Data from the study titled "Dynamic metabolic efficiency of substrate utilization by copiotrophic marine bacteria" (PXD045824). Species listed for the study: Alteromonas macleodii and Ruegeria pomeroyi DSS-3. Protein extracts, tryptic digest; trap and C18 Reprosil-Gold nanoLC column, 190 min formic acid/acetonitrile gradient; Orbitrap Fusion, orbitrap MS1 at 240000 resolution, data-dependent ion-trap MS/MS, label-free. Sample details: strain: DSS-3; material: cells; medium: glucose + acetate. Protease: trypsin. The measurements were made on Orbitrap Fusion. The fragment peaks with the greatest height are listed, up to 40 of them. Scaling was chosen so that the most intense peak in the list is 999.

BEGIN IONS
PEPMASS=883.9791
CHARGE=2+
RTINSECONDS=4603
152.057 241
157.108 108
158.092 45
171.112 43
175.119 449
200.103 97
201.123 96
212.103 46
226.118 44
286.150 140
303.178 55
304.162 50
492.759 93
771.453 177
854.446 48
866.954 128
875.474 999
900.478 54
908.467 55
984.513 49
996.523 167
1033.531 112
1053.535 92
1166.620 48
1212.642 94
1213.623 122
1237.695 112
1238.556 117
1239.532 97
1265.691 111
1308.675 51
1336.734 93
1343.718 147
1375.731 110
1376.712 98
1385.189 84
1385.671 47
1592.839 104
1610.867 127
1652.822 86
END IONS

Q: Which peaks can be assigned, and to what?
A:
175.119 → y1
303.178 → y2
771.453 → y7
900.478 → y8
1610.867 → y15
996.523 → b9
1053.535 → b10
1166.620 → b11
1265.691 → b12
1336.734 → b13
1592.839 → b15
157.108 → y1-H2O
158.092 → y1-NH3
286.150 → y2-NH3
1237.695 → a12
875.474 → p-NH3++
171.112 → internal IG
200.103 → internal AQ

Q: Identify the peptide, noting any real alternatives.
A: RGQIGNQIEGIVAQQR
Probability: 90%

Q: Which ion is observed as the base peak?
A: At m/z 875.474 the ion is p-NH3++, which denotes the whole peptide after loss of ammonia.

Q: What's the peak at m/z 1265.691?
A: Assignment for m/z 1265.691: b12, i.e. the first 12 residues (RGQIGNQIEGIV), charge 1+.

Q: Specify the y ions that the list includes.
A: y1, y2, y7, y8 and y15.